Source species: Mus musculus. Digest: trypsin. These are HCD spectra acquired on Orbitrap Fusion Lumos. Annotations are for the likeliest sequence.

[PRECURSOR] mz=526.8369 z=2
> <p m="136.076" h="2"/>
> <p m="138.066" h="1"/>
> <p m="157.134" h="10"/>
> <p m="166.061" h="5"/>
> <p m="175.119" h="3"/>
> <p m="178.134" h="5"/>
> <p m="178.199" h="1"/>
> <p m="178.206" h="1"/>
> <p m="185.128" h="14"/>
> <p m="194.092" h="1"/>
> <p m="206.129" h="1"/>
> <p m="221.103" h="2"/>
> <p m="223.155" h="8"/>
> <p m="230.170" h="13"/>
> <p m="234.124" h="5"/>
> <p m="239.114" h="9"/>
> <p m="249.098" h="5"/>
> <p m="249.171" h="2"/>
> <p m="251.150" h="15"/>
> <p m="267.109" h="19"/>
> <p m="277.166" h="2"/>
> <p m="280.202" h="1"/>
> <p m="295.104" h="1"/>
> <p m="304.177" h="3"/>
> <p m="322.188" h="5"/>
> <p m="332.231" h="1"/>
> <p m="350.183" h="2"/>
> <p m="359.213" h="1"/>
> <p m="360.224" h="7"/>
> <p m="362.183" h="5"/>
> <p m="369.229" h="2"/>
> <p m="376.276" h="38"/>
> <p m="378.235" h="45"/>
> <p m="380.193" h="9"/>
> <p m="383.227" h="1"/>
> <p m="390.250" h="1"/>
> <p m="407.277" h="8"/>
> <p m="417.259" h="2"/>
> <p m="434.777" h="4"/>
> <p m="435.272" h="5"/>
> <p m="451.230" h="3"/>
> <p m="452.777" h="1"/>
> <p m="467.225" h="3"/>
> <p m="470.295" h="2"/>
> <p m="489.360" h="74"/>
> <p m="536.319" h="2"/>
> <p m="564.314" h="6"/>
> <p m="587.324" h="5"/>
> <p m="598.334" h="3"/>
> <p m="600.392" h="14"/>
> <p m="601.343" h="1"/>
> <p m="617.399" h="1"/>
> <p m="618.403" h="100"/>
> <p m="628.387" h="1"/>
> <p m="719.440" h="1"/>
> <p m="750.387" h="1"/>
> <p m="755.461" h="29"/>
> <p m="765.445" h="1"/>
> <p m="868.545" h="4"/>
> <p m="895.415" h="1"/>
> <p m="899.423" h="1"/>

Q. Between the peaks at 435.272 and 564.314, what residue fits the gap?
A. gap=129.042; residue=glutamate (E); residue mass=129.043

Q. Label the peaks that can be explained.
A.
- 376.276: y1 +K[TMT6plex]
- 489.360: y2 +L
- 618.403: y3 +E
- 755.461: y4 +H
- 378.235: y4 2+
- 868.545: y5 +L
- 434.777: y5 2+
- 470.295: y6 2+ +A
- 185.128: b2 +LA
- 435.272: b4 +LH
- 564.314: b5 +E
- 600.392: y3-H2O
- 369.229: y4-H2O 2+
- 280.202: b3-H2O
- 417.259: b4-H2O
- 157.134: a2
- 407.277: a4
- 536.319: a5
- 223.155: LH-CO internal
- 239.114: HE-CO internal
- 249.098: HE-H2O internal
- 251.150: LH internal
- 267.109: HE internal
- 322.188: ALH internal
- 362.183: LHE-H2O internal
- 380.193: LHE internal
- 451.230: ALHE internal
- 230.170: tag ion

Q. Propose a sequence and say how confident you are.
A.
- LALHELK[TMT6plex] - 0.99